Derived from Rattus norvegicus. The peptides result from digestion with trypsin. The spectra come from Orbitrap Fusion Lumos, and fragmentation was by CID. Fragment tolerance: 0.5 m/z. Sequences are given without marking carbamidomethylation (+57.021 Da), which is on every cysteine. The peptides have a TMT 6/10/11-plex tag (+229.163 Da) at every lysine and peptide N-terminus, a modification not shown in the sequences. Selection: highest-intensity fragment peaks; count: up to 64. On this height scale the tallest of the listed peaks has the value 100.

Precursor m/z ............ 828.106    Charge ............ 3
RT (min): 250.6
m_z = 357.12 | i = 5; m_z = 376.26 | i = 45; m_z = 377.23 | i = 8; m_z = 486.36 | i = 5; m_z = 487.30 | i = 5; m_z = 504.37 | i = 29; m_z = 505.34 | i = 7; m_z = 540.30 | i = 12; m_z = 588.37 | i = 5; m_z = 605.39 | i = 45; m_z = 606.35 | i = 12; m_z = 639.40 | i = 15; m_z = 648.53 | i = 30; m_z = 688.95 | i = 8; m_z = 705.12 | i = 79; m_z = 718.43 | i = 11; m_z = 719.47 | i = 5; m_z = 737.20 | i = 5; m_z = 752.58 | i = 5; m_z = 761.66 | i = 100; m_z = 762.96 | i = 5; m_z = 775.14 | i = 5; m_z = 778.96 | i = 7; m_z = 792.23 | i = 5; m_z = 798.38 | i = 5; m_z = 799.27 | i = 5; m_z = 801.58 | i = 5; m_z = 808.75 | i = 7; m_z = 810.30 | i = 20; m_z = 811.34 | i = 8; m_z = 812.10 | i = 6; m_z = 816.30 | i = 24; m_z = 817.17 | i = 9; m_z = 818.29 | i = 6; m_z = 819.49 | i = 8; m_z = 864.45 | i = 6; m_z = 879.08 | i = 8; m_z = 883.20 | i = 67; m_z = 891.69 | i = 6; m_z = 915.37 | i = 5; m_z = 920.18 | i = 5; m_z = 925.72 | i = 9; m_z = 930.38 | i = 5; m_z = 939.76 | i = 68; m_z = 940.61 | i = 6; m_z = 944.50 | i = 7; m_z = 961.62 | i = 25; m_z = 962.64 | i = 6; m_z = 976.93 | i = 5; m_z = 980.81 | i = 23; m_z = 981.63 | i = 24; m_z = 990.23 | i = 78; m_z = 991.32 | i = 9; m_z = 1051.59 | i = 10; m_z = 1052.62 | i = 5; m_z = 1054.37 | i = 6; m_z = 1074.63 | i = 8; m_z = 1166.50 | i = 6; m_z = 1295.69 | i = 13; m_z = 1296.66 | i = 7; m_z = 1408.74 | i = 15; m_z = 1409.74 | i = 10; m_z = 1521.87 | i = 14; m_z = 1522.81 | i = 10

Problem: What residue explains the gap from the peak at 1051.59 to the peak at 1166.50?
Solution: The match is aspartate (D): gap 114.91, residue mass 115.03.

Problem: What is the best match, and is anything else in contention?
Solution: FYPEDVADELIQDITQK, very strong, 99%

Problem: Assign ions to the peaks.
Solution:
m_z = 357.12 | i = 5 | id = ?; m_z = 376.26 | i = 45 | id = y1; m_z = 377.23 | i = 8 | id = ?; m_z = 486.36 | i = 5 | id = y2-H2O; m_z = 487.30 | i = 5 | id = y2-NH3; m_z = 504.37 | i = 29 | id = y2; m_z = 505.34 | i = 7 | id = y2 iso1; m_z = 540.30 | i = 12 | id = b2; m_z = 588.37 | i = 5 | id = y3-NH3; m_z = 605.39 | i = 45 | id = y3; m_z = 606.35 | i = 12 | id = y3 iso1; m_z = 639.40 | i = 15 | id = b9-H2O 2+; m_z = 648.53 | i = 30 | id = b9 2+; m_z = 688.95 | i = 8 | id = ?; m_z = 705.12 | i = 79 | id = b10 2+; m_z = 718.43 | i = 11 | id = y4; m_z = 719.47 | i = 5 | id = y4 iso1; m_z = 737.20 | i = 5 | id = ?; m_z = 752.58 | i = 5 | id = ?; m_z = 761.66 | i = 100 | id = b11 2+; m_z = 762.96 | i = 5 | id = ?; m_z = 775.14 | i = 5 | id = ?; m_z = 778.96 | i = 7 | id = ?; m_z = 792.23 | i = 5 | id = ?; m_z = 798.38 | i = 5 | id = ?; m_z = 799.27 | i = 5 | id = ?; m_z = 801.58 | i = 5 | id = y12 2+; m_z = 808.75 | i = 7 | id = ?; m_z = 810.30 | i = 20 | id = ?; m_z = 811.34 | i = 8 | id = ?; m_z = 812.10 | i = 6 | id = ?; m_z = 816.30 | i = 24 | id = ?; m_z = 817.17 | i = 9 | id = ?; m_z = 818.29 | i = 6 | id = ?; m_z = 819.49 | i = 8 | id = ?; m_z = 864.45 | i = 6 | id = ?; m_z = 879.08 | i = 8 | id = ?; m_z = 883.20 | i = 67 | id = b13 2+; m_z = 891.69 | i = 6 | id = ?; m_z = 915.37 | i = 5 | id = ?; m_z = 920.18 | i = 5 | id = ?; m_z = 925.72 | i = 9 | id = ?; m_z = 930.38 | i = 5 | id = ?; m_z = 939.76 | i = 68 | id = b14 2+; m_z = 940.61 | i = 6 | id = ?; m_z = 944.50 | i = 7 | id = y6-NH3; m_z = 961.62 | i = 25 | id = y6; m_z = 962.64 | i = 6 | id = y6 iso1; m_z = 976.93 | i = 5 | id = ?; m_z = 980.81 | i = 23 | id = ?; m_z = 981.63 | i = 24 | id = ?; m_z = 990.23 | i = 78 | id = b15 2+; m_z = 991.32 | i = 9 | id = ?; m_z = 1051.59 | i = 10 | id = b7; m_z = 1052.62 | i = 5 | id = b7 iso1; m_z = 1054.37 | i = 6 | id = ?; m_z = 1074.63 | i = 8 | id = y7; m_z = 1166.50 | i = 6 | id = b8; m_z = 1295.69 | i = 13 | id = b9; m_z = 1296.66 | i = 7 | id = b9 iso1; m_z = 1408.74 | i = 15 | id = b10; m_z = 1409.74 | i = 10 | id = b10 iso1; m_z = 1521.87 | i = 14 | id = b11; m_z = 1522.81 | i = 10 | id = b11 iso1

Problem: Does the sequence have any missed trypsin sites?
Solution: No site was missed.